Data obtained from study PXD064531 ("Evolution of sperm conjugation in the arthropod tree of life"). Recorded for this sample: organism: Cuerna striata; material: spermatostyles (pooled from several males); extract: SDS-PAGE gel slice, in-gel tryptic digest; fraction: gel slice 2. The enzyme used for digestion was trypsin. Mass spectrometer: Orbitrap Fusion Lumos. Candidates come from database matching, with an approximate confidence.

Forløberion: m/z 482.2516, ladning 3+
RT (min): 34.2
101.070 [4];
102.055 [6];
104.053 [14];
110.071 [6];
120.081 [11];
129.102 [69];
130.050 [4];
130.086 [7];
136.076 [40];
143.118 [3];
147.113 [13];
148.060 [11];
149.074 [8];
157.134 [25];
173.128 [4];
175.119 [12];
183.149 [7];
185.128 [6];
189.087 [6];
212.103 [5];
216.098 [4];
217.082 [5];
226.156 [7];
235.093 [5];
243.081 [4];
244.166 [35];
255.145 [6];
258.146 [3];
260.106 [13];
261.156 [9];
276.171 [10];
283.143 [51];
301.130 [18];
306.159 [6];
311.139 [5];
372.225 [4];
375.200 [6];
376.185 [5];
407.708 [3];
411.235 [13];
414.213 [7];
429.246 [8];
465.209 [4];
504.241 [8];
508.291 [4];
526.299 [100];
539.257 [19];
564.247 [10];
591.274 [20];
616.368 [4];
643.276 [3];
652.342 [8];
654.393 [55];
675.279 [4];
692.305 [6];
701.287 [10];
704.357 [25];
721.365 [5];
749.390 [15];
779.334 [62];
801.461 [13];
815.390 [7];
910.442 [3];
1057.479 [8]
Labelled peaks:
y1: 147.113
y5: 616.368
b6: 701.287
b9: 1057.479
y1-H2O: 129.102
y1-NH3: 130.086
b8-H2O: 910.442
immonium Q: 101.070
immonium E: 102.055
Top candidate: NRDEGEKVEQLK
Match confidence: strong
Could also be: none found
Mods: none
Chemical formula: C59H101N19O23
Calculated mass: 1443.7318 Da
Error: +0.8 ppm
Bonds covered: 4 of 11
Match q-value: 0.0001
Precursor neutral mass: 1443.733 Da
Order not shown by the fragments: N1-E6, V8-E9, Q10-L11
Likely also present: YFKPGGAPK, 2+, precursor 482.77. Ions: y2 244.166, b2 311.139, y4 372.225, y5 429.246, y6 526.299, y7 654.393, b7 721.365, y8 801.461